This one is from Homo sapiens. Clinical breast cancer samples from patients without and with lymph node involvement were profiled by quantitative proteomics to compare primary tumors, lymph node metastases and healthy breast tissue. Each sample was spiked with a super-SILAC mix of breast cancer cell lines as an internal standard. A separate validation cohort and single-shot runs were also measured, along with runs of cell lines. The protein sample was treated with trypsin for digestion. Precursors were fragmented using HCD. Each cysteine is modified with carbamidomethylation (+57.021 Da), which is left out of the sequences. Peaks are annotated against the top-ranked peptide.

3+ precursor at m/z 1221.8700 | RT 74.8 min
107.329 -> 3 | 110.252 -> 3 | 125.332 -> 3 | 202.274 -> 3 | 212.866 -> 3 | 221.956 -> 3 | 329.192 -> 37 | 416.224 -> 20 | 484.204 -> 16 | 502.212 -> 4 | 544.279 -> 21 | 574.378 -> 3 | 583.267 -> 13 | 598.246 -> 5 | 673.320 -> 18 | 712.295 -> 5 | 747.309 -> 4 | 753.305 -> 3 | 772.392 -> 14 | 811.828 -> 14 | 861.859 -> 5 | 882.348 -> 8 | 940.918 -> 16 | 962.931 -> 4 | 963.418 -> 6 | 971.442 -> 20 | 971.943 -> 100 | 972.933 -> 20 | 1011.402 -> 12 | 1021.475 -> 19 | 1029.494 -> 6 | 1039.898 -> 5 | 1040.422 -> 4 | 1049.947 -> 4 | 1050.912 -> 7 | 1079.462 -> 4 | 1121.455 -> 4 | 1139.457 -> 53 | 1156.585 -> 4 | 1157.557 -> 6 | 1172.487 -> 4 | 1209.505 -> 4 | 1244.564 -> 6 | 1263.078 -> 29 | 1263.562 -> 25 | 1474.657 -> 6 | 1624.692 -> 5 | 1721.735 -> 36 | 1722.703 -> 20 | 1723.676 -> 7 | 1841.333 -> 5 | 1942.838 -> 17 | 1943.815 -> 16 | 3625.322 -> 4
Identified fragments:
- y3 +PGR, 329.19
- y4 +S, 416.22
- y6 +GA, 544.28
- y7 +E, 673.32
- y8 +V, 772.39
- y10 +QQ(+0.98), 1029.49
- y12 +GA, 1157.56
- y13 +S, 1244.56
- y15 +ET, 1474.66
- y20, 1942.84
- y20²⁺, 971.94
- y21²⁺ +V, 1021.48
- y26²⁺, 1263.08
- b8, 753.31
- b9 +E, 882.35
- b10 +E, 1011.40
- b12 +GA, 1139.46
- b16²⁺, 747.31
- b17²⁺ +E, 811.83
- b18 +V, 1721.74
- b34²⁺, 1624.69
- y20-H2O²⁺, 962.93
- y20-NH3²⁺, 963.42
- b12-H2O, 1121.46
- internal PEGAE, 484.20
- internal PEGAEV, 583.27
- internal PQGGEE, 598.25
Suggested sequence: GAHGETEAEEGAPEGAEVPQGGEETSGAQQ(+0.98)VEGASPGR
Reliability: weak
Other candidates: GAHGETEAEEGAPEGAEVPQGGEETSGAQ(+0.98)QVEGASPGR, weak
Protein: Chloride intracellular channel protein 6 (CLIC6, Q96NY7)
Protein's organism: Homo sapiens
Neutral mass: 3662.588 Da